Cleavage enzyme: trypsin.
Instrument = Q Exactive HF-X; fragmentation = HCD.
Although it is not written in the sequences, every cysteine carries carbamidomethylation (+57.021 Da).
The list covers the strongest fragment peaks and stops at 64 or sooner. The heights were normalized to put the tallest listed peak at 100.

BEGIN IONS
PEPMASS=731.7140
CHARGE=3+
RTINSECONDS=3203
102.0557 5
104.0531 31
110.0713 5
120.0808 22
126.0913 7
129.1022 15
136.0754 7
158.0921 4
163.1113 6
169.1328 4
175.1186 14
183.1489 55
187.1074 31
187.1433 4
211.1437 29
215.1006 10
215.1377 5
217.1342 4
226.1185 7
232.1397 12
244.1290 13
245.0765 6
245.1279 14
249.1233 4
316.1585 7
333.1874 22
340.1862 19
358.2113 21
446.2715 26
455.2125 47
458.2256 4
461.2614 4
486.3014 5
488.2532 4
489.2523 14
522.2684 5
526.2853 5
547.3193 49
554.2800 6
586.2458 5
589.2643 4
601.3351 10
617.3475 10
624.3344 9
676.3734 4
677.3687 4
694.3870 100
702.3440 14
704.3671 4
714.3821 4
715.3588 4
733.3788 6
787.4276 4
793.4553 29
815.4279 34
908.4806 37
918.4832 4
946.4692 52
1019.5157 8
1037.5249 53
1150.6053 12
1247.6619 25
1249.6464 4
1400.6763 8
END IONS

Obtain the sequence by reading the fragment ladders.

Neutral mass 2192.120 Da (precursor m/z 731.7140, 3+).

For the y series, read from the C-terminus and start from water plus a proton (19.018):
y1 175.1186: +156.1008 = R
y2 232.1397: +57.0211 = G
y3 333.1874: +101.0477 = T
y4 446.2715: +113.0841 = L/I
y5 547.3193: +101.0478 = T
y6 694.3870: +147.0677 = F
y7 793.4553: +99.0683 = V
y8 908.4806: +115.0253 = D
y9 1037.5249: +129.0443 = E
y10 1150.6053: +113.0804 = L/I
y11 1247.6619: +97.0566 = P
From the last y ion to the whole peptide (MH+): 945.47 = a gap of unknown composition

The b-ion series, read from the N-terminus, with a start of 1.007 (one proton):
b2 215.1006: +214.0933 = maybe D + V; order not shown
b4 458.2256: +243.1250 = maybe D + K, or R + S; order not shown
b6 702.3440: +244.1184 = maybe F + P, or L/I + M; order not shown
b7 815.4279: +113.0839 = L/I
b8 946.4692: +131.0413 = M
b(n) 1400.6763: +454.2071 = a gap of unknown composition

Combined: (214.0933 Da)(243.1250 Da)(244.1184 Da)LMPLEDVFTLTGR. These steps give only the mass of each gap. Any L could be I.

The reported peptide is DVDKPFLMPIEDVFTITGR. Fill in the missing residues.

Gap 214.0933 -> DV (214.095)
Gap 243.1250 -> DK (243.122)
Gap 244.1184 -> PF (244.121)
Peptide mass: 2192.119 Da (calculated).

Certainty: high
Assignments: [(102.0557, "imm E"), (104.0531, "imm M"), (120.0808, "imm F"), (158.0921, "y1-NH3"), (175.1186, "y1"), (183.1489, "internal-PI-CO"), (187.1074, "a2"), (187.1433, "internal-TI-CO"), (211.1437, "internal-PI"), (215.1006, "b2"), (215.1377, "internal-TI"), (217.1342, "internal-PF-CO"), (232.1397, "y2"), (244.1290, "internal-DK"), (245.0765, "internal-ED"), (245.1279, "internal-PF"), (249.1233, "internal-FT"), (316.1585, "y3-NH3"), (333.1874, "y3"), (340.1862, "internal-PIE"), (358.2113, "internal-PFL"), (446.2715, "y4"), (455.2125, "internal-PIED"), (458.2256, "b4"), (488.2532, "internal-DKPF"), (489.2523, "internal-PFLM"), (522.2684, "b9++"), (547.3193, "y5"), (554.2800, "internal-PIEDV"), (624.3344, "y11++"), (676.3734, "y6-H2O"), (694.3870, "y6"), (702.3440, "b6"), (793.4553, "y7"), (815.4279, "b7"), (908.4806, "y8"), (946.4692, "b8"), (1019.5157, "y9-H2O"), (1037.5249, "y9"), (1150.6053, "y10"), (1247.6619, "y11"), (1400.6763, "b12")]